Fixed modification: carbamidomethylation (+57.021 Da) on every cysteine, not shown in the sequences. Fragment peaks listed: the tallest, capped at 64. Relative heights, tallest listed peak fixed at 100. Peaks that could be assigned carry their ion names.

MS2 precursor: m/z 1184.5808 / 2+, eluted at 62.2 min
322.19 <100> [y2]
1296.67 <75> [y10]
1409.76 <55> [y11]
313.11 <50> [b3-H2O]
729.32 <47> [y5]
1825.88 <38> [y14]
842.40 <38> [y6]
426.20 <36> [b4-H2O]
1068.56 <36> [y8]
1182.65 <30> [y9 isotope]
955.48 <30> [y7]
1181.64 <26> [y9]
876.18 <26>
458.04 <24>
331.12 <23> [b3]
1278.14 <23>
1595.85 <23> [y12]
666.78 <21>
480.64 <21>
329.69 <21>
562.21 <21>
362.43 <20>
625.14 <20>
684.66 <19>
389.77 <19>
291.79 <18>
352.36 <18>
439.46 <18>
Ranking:
1) ENSLVDDWIDLLLIYEDFR (99%)
Molecular formula: C109H162N24O35; Mass error: -6.9 ppm; Explained intensity: 68%; Backbone bonds with an ion: 11 of 18; Order not fixed by the main ion series: E1-S3, L4-V5, Y15-D17, F18-R19

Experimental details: Species sampled: Flavobacterium johnsoniae UW101. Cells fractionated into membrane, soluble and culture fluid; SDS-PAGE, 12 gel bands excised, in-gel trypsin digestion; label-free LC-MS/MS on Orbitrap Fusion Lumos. Sample conditions: strain: UW101; material: soluble fraction; extract: SDS-PAGE gel bands, trypsin digest. enzyme=trypsin. MS instrument: Orbitrap Fusion Lumos.